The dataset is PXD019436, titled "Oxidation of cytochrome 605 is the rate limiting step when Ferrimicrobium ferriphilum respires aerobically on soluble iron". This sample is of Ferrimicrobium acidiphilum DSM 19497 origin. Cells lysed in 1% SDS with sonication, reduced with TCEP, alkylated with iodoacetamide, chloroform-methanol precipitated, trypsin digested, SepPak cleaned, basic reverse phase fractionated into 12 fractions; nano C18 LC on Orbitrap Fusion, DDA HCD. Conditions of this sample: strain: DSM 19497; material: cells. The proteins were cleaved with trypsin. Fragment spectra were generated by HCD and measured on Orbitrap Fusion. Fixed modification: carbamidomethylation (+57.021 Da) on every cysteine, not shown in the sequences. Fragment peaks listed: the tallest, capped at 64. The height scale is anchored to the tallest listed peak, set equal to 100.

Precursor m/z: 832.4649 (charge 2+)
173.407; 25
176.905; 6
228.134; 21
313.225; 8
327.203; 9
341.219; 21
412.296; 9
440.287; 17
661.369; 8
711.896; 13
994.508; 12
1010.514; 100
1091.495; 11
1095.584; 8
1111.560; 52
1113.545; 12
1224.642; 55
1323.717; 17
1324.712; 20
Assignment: AGVIVLTPSYPPFFR
Certainty: fairly high, 90%
Modifications: none
Elemental formula: C82H122N18O19
Calculated monoisotopic mass: 1662.9134 Da
Error: +1.1 ppm
Explained intensity: 75%
Identified fragments: y8 1010.514, y9 1111.560, y10 1224.642, y11 1323.717, b3 228.134, b4 341.219, b5 440.287, a4 313.225, a5 412.296, y11 isotope 1324.712